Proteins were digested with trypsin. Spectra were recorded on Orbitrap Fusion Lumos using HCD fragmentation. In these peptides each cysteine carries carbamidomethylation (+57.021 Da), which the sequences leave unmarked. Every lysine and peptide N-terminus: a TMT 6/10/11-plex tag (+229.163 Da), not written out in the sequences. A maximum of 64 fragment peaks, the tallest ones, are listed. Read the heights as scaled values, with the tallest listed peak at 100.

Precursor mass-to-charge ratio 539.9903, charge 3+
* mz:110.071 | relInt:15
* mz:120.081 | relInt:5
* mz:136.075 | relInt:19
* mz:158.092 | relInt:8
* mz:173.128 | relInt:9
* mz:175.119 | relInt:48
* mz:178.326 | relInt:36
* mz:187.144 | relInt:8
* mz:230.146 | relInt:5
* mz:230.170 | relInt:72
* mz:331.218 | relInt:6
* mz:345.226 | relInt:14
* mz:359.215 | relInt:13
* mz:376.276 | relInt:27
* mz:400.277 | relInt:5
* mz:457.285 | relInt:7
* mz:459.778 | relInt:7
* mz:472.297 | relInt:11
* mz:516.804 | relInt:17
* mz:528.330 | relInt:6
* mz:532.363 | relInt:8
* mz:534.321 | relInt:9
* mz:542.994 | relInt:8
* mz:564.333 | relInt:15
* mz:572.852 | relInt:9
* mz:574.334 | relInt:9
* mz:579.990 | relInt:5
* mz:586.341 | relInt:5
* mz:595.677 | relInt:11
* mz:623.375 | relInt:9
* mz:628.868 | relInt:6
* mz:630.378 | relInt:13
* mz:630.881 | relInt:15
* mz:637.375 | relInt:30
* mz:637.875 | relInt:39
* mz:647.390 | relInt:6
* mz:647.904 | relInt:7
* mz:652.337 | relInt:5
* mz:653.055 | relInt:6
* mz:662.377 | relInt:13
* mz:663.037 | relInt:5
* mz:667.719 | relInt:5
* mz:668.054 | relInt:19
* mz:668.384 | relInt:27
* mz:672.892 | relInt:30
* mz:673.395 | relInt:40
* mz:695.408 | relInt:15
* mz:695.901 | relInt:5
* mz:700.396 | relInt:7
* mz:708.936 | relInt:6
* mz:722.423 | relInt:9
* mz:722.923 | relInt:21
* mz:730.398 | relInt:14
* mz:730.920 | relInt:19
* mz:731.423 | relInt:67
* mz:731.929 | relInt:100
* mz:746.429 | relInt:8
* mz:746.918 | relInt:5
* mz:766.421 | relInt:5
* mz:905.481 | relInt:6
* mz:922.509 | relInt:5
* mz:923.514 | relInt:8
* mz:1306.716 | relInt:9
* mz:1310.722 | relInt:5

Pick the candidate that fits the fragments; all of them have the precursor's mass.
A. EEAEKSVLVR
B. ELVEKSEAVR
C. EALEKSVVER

The answer is B. Matched b and y ions by option: 5 for A, 11 for B and 4 for C.

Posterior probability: 0.99
Fragment ions: 158.09 (y1-NH3) | 175.12 (y1) | 230.17 (tag ion) | 331.22 (a1) | 345.23 (y3) | 359.22 (b1) | 459.78 (y6^2) | 472.30 (b2) | 534.32 (prec-NH3^3) | 564.33 (b6-NH3^2) | 572.85 (b6^2) | 628.87 (b7-NH3^2) | 630.38 (y9^2) | 630.88 (y9^2 13C) | 637.38 (b7^2) | 637.88 (b7^2 13C) | 672.89 (b8^2) | 673.40 (b8^2 13C) | 700.40 (b4) | 722.42 (b9^2)